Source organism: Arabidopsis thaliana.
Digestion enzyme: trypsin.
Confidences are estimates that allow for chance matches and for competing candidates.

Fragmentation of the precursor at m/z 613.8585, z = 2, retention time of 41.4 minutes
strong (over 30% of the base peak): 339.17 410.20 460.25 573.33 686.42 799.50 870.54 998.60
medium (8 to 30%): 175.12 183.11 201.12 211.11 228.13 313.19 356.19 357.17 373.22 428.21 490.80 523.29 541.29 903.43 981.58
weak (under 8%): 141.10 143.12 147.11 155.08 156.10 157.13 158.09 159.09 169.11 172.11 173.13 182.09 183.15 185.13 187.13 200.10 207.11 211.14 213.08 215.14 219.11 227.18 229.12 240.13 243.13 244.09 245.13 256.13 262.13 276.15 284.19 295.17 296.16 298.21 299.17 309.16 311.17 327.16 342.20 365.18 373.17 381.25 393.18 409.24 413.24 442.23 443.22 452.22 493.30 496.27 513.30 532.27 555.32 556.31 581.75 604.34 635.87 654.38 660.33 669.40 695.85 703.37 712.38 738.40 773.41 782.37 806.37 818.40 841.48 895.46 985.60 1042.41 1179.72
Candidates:
  EVQALILSPTR	very high
Theoretical neutral mass: 1225.7030 Da
Error: -0.5 ppm
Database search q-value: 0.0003
Observed mass: 1225.702 Da
Matched peaks: 158.09 y1-NH3, 172.11 internal QA-CO, 175.12 y1, 200.10 internal QA, 201.12 a2, 211.11 b2-H2O, 227.18 internal LI, 228.13 internal VQ, 229.12 b2, 298.21 internal ALI, 299.17 internal VQA, 313.19 internal QAL, 339.17 b3-H2O, 356.19 y3-NH3, 357.17 b3, 373.22 y3, 410.20 b4-H2O, 428.21 b4, 443.22 y4-NH3, 460.25 y4, 490.80 y9-H2O++, 513.30 a5, 523.29 b5-H2O, 541.29 b5, 555.32 y5-H2O, 556.31 y5-NH3, 573.33 y5, 654.38 b6, 669.40 y6-NH3, 686.42 y6, 799.50 y7, 870.54 y8, 981.58 y9-NH3, 998.60 y9